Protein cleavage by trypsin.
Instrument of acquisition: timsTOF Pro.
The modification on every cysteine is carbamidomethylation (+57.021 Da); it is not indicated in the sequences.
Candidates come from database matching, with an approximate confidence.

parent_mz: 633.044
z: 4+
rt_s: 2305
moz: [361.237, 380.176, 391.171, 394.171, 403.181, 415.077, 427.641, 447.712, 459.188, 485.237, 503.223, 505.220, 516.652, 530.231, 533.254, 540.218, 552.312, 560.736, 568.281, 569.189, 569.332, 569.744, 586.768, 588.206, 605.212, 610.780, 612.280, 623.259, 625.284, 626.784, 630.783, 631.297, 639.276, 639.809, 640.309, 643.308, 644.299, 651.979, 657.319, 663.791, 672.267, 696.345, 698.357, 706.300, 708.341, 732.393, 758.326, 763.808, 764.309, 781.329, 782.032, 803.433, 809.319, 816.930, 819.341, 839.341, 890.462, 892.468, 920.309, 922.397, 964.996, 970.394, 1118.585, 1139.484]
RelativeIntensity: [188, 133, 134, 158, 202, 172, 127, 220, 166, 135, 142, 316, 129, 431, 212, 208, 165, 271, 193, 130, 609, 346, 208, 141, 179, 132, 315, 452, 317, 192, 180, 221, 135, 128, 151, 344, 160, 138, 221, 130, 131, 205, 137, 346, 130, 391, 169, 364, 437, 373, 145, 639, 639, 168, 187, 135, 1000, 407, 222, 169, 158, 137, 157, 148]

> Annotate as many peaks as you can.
[(361.237, "y3 +LTK"), (569.332, "y5 +HA"), (732.393, "y6 +Y"), (803.433, "y7 +A"), (890.462, "y8 +S"), (1118.585, "y10 +DL"), (639.809, "y11 2+ +C"), (696.345, "y12 2+ +I"), (672.267, "b6"), (809.319, "b7 +H"), (922.397, "b8 +I"), (505.220, "b9 2+ +S"), (569.744, "b10 2+ +E"), (380.176, "b10 3+"), (706.300, "b12 2+ +IC"), (763.808, "b13 2+ +D"), (552.312, "y5-NH3"), (631.297, "y11-NH3 2+"), (540.218, "b5-H2O"), (560.736, "b10-H2O 2+"), (781.329, "a7"), (640.309, "y11 2+ M+1"), (764.309, "b13 2+ M+1")]

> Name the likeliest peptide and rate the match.
- ADFSHNHISEICDLSAYHALTK	99%

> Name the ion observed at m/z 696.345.
At m/z 696.345: y12 2+, corresponding to the last 12 residues (ICDLSAYHALTK), charge 2+.

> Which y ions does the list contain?
y3, y5, y6, y7, y8, y10, y11 and y12.